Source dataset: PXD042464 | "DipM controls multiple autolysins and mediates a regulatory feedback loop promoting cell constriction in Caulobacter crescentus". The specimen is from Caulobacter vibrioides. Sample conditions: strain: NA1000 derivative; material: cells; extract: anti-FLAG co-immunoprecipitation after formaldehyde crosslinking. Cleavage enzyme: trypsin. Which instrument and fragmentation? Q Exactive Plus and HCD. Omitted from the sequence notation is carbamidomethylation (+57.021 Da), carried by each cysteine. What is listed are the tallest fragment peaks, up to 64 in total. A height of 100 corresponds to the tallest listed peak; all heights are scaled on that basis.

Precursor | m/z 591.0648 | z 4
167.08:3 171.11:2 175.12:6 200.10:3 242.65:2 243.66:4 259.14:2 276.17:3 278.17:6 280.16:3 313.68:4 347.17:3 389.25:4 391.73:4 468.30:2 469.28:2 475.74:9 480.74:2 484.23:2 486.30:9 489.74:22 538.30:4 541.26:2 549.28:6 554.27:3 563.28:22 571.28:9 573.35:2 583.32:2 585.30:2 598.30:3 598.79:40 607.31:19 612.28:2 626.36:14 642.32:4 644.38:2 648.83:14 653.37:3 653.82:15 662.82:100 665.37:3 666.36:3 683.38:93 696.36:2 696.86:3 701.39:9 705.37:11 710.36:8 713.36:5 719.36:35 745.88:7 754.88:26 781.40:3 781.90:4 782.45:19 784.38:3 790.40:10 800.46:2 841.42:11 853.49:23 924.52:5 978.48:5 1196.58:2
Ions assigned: none
Ranking: unassigned